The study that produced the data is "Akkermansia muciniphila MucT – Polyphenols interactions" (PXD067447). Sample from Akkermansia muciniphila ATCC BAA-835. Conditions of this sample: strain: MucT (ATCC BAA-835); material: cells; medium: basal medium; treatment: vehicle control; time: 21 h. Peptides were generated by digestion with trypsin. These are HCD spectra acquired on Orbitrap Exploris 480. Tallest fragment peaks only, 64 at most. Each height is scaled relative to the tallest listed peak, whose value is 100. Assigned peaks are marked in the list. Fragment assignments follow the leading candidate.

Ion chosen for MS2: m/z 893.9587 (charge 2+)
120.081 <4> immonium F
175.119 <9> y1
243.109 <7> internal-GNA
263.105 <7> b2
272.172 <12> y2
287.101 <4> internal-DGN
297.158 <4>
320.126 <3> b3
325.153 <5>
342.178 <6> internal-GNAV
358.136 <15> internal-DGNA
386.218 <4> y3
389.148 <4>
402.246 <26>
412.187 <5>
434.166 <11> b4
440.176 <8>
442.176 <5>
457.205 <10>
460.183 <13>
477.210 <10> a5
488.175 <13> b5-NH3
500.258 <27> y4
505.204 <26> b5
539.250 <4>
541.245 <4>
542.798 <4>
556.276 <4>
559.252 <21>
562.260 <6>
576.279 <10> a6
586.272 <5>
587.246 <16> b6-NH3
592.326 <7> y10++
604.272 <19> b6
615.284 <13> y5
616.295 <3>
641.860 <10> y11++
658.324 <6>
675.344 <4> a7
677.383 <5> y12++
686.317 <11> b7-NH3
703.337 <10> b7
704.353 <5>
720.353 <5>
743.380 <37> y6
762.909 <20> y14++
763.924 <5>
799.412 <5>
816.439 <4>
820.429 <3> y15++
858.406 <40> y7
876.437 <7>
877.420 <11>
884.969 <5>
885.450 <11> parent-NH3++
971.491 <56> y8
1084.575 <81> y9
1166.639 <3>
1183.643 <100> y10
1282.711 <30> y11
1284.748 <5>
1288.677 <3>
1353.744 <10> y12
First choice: FDGNAVVIIDKDNNPR - high
Modified residues: none
Chemical formula: C77H123N23O26
Calculated monoisotopic mass: 1785.9010 Da
Mass error: +1.1 ppm
Matched intensity: 77%
Organism: Akkermansia muciniphila
Order not shown by the fragments: none